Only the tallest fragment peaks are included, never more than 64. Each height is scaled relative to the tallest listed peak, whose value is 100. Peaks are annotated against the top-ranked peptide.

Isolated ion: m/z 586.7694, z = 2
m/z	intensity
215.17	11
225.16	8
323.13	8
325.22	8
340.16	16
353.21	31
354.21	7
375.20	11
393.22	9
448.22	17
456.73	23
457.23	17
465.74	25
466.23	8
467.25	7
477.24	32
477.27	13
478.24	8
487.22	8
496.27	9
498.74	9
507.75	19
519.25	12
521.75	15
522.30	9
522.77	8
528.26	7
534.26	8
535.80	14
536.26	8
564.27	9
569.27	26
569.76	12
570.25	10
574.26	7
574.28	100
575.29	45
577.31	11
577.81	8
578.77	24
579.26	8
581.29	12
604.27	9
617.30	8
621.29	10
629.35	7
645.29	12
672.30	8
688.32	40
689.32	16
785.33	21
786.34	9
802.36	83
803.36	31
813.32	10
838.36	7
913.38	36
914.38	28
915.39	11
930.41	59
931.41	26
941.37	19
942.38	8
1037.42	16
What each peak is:
mz,ion
340.16,y3
477.24,y4
574.28,y5
688.32,y6
802.36,y7
930.41,y8
465.74,y8 2+
522.30,y9 2+
785.33,y7-NH3
913.38,y8-NH3
225.16,b2-H2O
353.21,b3-H2O
581.29,b5-H2O
215.17,a2
457.23,a4
577.81,p-H2O 2+
575.29,y5 iso1
689.32,y6 iso1
786.34,y7-NH3 iso1
803.36,y7 iso1
931.41,y8 iso1
Top candidate: EIQNNPHASY (0.99)
Modified residues: none
Molecular formula: C50H73N15O18
Monoisotopic mass: 1171.5258 Da
Precursor mass error: -1.3 ppm
Matched intensity: 56%
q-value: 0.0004
Residues the ladder does not order: A8-Y10

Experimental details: The sample derives from Homo sapiens. Recorded for this sample: material: neural retina; clinical group: healthy (no visual impairment). For digestion, chymotrypsin was used. Acquisition instrument: timsTOF Pro 2. The fragment scans are low resolution (about ±0.5 m/z).